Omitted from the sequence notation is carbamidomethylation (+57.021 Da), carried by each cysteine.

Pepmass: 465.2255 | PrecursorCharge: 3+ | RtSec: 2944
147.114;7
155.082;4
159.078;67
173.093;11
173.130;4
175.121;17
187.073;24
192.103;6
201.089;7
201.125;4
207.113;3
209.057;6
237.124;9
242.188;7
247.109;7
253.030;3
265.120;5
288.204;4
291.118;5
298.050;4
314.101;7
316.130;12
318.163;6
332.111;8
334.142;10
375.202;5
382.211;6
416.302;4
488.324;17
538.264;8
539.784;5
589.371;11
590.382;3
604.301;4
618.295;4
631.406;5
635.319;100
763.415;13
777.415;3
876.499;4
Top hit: DAESDLKPYAER, almost certain
Error: +1.8 ppm
Bonds covered: 8 of 11
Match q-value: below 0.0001
Protein: Rab proteins geranylgeranyltransferase component A (101740100, A0A8R1WKF3)
Organism: Bombyx mori
Observed mass: 1392.655 Da
Order not fixed by the main ion series: D1-A2, S4-D5, A10-E11
Peak identities: a2 159.078, internal AE-CO 173.093, y1 175.121, b2 187.073, internal AE 201.089, internal LK 242.188, internal ESD-H2O 314.101, y5++ 318.163, internal ESD 332.111, y3 375.202, y6++ 382.211, y4 538.264, y9++ 539.784, y10++ 604.301, y5-NH3 618.295, y5 635.319, y6 763.415, y7 876.499

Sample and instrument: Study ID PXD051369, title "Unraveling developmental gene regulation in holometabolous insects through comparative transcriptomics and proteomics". The sample was prepared from Bombyx mori. Sample details: material: whole animal; time: egg, freshly laid (white); stage: egg. Enzyme: trypsin. The fragmentation method was HCD, and the measurements were made on Orbitrap Exploris 480.